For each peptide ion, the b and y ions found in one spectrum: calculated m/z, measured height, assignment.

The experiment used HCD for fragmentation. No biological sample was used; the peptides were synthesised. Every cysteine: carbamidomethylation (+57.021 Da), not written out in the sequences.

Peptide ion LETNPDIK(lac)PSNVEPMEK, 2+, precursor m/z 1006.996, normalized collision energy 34
{147.113, 20} "y1", {243.134, 28} "b2",
{276.155, 17} "y2", {344.182, 7} "b3",
{407.196, 7} "y3", {504.249, 100} "y4",
{633.291, 12} "y5", {670.304, 8} "b6",
{732.360, 6} "y6", {846.403, 9} "y7",
{933.435, 6} "y8", {1030.487, 87} "y9",
{1230.604, 31} "y10", {1555.767, 19} "y13"

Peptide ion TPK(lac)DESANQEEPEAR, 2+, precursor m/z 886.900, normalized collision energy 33
{175.119, 100} "y1", {199.108, 8} "b2",
{246.156, 19} "y2", {472.251, 36} "y4",
{514.251, 14} "b4", {601.294, 14} "y5",
{858.395, 13} "y7", {972.438, 18} "y8",
{1043.464, 17} "b9", {1043.475, 17} "y9",
{1130.507, 15} "y10", {1259.550, 11} "y11",
{1374.577, 22} "y12", {1574.693, 11} "y13"

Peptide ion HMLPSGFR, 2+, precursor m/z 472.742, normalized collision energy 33
{175.119, 35} "y1", {269.107, 68} "b2",
{282.150, 2} "y5++", {312.152, 2} "b6++",
{379.209, 3} "y3", {382.191, 10} "b3",
{466.241, 5} "y4", {563.294, 90} "y5",
{676.378, 100} "y6", {807.418, 81} "y7"

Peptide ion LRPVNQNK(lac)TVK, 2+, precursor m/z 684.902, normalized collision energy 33
{147.113, 70} "y1", {246.181, 43} "y2",
{270.192, 93} "b2", {347.229, 28} "y3",
{354.711, 3} "b6++", {411.733, 4} "b7++",
{466.314, 25} "b4", {511.791, 68} "b8++",
{547.345, 14} "y4", {550.309, 25} "y9++",
{562.315, 26} "b9++", {580.357, 14} "b5",
{611.849, 5} "b10++", {628.359, 6} "y10++",
{661.388, 11} "y5", {708.415, 24} "b6",
{789.446, 5} "y6", {822.458, 49} "b7",
{903.489, 20} "y7", {1002.558, 5} "y8",
{1022.574, 45} "b8", {1099.611, 100} "y9",
{1123.622, 67} "b9", {1222.690, 64} "b10"